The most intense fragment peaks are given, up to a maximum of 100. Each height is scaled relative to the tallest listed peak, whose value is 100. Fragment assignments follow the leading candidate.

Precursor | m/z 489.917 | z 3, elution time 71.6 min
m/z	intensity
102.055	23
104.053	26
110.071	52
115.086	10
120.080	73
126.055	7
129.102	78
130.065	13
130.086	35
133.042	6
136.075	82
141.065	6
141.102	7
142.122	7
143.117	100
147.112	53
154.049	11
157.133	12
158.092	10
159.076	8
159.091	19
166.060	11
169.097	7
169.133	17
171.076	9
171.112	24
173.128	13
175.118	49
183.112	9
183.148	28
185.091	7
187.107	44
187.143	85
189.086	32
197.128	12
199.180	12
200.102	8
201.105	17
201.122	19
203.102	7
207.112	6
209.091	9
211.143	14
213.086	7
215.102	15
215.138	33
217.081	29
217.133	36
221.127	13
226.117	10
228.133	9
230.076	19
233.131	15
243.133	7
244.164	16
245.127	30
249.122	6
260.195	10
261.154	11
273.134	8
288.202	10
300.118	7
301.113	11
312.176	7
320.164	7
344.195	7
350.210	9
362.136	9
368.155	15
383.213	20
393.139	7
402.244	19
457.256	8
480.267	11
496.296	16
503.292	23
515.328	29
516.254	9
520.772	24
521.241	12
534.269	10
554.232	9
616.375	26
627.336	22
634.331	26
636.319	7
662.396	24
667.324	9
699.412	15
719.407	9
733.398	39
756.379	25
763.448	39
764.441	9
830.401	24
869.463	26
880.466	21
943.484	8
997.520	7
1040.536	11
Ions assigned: 175.118 is y(1) +R | 312.176 is y(2) +H | 383.213 is y(3) +A | 496.296 is y(4) +I | 627.336 is y(5) +M | 756.379 is y(6) +E | 869.463 is y(7) +L | 997.520 is y(8) +Q | 171.112 is b(2) +GL | 158.092 is y(1)-NH3 | 143.117 is a(2) | 102.055 is Imm-E | 104.053 is Imm-M | 110.071 is Imm-H
Proposed peptide: GLNDAQLEMIAHR
Confidence: 0.99
Elemental formula: C61H102N20O20S
Calculated monoisotopic mass: 1466.7300 Da
Intensity explained: 21%
Bond coverage: 9 of 12
Measured neutral mass: 1466.729 Da

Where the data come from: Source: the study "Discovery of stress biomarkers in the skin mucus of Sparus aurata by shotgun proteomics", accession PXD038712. The sample was sourced from Sparus aurata. Sample details: material: skin mucus; treatment: hypoxia. The proteins were cleaved with trypsin. The measurements were made on Q Exactive.